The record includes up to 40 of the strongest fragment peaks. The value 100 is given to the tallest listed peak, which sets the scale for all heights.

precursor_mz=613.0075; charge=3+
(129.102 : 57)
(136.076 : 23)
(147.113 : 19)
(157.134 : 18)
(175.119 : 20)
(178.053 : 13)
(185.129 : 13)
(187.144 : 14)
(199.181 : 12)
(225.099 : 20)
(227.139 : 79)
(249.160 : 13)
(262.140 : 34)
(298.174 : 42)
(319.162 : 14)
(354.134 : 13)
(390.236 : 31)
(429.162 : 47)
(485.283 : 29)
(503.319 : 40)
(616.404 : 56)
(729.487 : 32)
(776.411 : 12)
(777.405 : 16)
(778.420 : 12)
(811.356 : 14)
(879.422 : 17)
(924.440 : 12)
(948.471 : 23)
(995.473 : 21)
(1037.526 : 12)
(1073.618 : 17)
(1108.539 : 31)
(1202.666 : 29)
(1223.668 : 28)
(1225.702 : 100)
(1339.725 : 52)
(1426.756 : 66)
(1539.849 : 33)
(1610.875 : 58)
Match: [Acetyl]-ALAISHEDTQILLKDK
Assignment confidence: high, 99%
Chemical formula: C81H137N21O27
Calculated mass: 1835.9993 Da
Intensity explained: 60%
Cleavages seen: 13 of 15
Protein match: Probable metalloprotease ARX1 (ARX1, Q03862)
Precursor neutral mass: 1836.001 Da
Residues the ladder does not order: A1-L2, T9-Q10
Fragment assignments: 129.102 y1-H2O, 147.113 y1, 157.134 int. LA-CO, 185.129 int. LA, 225.099 int. SH, 227.139 b2, 262.140 y2, 298.174 b3, 390.236 y3, 503.319 y4, 616.404 y5, 729.487 y6, 879.422 b8, 1073.618 y9, 1202.666 y10, 1339.725 y11, 1426.756 y12, 1539.849 y13, 1610.875 y14

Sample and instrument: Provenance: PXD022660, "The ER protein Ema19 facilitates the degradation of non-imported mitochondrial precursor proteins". The study's record names Chlamydomonas reinhardtii and Saccharomyces cerevisiae. Experimental condition: material: cell lysate; medium: full medium with 2% glucose; extract: GFP-Trap co-immunoprecipitation, on-bead tryptic digest. The proteins had been digested by trypsin. Instrument | Q Exactive HF. The peak lists were processed by MaxQuant, which moves fragments of known charge to their 1+ m/z.